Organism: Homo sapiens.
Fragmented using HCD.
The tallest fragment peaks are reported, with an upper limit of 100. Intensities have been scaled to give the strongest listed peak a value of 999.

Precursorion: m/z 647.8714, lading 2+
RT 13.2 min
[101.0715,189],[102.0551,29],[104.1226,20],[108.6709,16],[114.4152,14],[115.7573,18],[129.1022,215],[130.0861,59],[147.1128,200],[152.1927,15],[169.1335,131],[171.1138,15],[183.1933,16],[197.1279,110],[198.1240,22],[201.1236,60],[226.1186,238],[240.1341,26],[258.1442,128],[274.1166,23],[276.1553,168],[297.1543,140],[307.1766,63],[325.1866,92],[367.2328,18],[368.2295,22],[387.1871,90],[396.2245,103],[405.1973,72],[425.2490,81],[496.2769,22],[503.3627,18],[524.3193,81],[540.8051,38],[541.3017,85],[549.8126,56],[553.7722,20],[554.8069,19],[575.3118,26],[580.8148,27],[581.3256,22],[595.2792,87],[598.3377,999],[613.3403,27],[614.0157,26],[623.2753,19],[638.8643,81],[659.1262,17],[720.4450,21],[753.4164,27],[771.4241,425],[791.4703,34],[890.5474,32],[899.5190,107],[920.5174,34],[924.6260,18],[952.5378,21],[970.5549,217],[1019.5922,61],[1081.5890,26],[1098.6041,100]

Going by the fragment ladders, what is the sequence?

The precursor appears at m/z 647.8714 with charge 2+; its neutral mass is 1293.728 Da.

y series (read from the C-terminus; start 19.018, water plus a proton):
y1 147.1128: +128.0950 = K
y2 276.1553: +129.0425 = E
y3 405.1973: +129.0420 = E
y? 771.4241: +366.2268 = an unassigned stretch
y? 899.5190: +128.0949 = K
y? 970.5549: +71.0359 = A
y? 1098.6041: +128.0492 = Q
End of the y ladder to MH+: 196.13 = a gap (could be P + V, in either order)

In the b series, reading runs from the N-terminus and begins at a proton (1.007):
b2 197.1279: +196.1206 = a gap (could be P + V, in either order)
b3 325.1866: +128.0587 = Q
b4 396.2245: +71.0379 = A
b5 524.3193: +128.0948 = K
b7 720.4450: +196.1257 = a gap (could be P + V, in either order)
b8 791.4703: +71.0253 = A
b9 890.5474: +99.0771 = V
b10 1019.5922: +129.0448 = E
Final b -> MH+ less water: 257.13 = a gap (could be A + W, or E + K, or R + T, in either order)

Reading, N- to C-terminus: <gap 196.1206>QAK<gap 196.1257>AVEEK (unresolved stretches are given as masses).

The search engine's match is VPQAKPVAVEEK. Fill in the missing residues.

196.1206 = VP (calculated 196.121)
196.1257 = PV (calculated 196.121)
Peptide mass: 1293.729 Da (calculated).

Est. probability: 99%
What each peak is:
| m/z | ion |
|---|---|
| 101.0715 | imm(Q) |
| 102.0551 | imm(E) |
| 129.1022 | y1-H2O |
| 130.0861 | y1-NH3 |
| 147.1128 | y1 |
| 169.1335 | a2 |
| 171.1138 | internal VA |
| 197.1279 | b2 |
| 198.1240 | internal PQ-CO |
| 226.1186 | internal PQ |
| 258.1442 | y2-H2O |
| 276.1553 | y2 |
| 297.1543 | internal PQA |
| 307.1766 | b3-H2O |
| 325.1866 | b3 |
| 367.2328 | internal PVAV |
| 368.2295 | a4 |
| 387.1871 | y3-H2O |
| 396.2245 | b4 |
| 405.1973 | y3 |
| 425.2490 | internal PQAK |
| 496.2769 | internal PVAVE |
| 524.3193 | b5 |
| 540.8051 | y10-H2O++ |
| 541.3017 | y10-NH3++ |
| 549.8126 | y10++ |
| 598.3377 | y11++ |
| 638.8643 | prec-H2O++ |
| 720.4450 | b7 |
| 753.4164 | y7-H2O |
| 771.4241 | y7 |
| 791.4703 | b8 |
| 890.5474 | b9 |
| 899.5190 | y8 |
| 952.5378 | y9-H2O |
| 970.5549 | y9 |
| 1019.5922 | b10 |
| 1081.5890 | y10-NH3 |
| 1098.6041 | y10 |